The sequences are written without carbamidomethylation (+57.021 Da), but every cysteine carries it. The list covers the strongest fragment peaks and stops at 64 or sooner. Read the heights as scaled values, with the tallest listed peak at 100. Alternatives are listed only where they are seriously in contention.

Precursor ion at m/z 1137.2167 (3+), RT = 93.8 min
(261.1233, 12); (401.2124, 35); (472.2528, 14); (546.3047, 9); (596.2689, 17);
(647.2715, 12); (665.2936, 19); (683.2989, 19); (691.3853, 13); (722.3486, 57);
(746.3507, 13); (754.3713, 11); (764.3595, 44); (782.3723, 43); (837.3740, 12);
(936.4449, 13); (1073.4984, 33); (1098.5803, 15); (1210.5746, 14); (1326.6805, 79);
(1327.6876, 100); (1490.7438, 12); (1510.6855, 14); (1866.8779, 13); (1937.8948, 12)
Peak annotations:
mz,ion
401.2124,y3 +PER
472.2528,y4 +A
722.3486,y6 +SY
837.3740,y7 +D
936.4449,y8 +V
1073.4984,y9 +H
1210.5746,y10 +H
1510.6855,y13 +GGW
1866.8779,y16 +LQD
1937.8948,y17 +A
596.2689,b5
683.2989,b6 +S
782.3723,b7 +V
665.2936,b6-H2O
764.3595,b7-H2O
754.3713,a7
261.1233,internal-PY
691.3853,internal-PYIFAV
Leading candidate: ETLDHSVPYIFAVALQDGGWHHVDSYAPER 90%
Precursor error: +3.5 ppm; Share of listed intensity explained: 62%; Bonds covered: 13 of 29; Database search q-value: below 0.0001; Order not fixed by the main ion series: E1-H5, P8-V13, L15-D17, G18-W20, S25-Y26, P28-R30

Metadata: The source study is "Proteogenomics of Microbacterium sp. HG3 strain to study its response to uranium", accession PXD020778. Origin (species): Microbacterium sp. Protease used: trypsin. These spectra were measured on Q Exactive HF.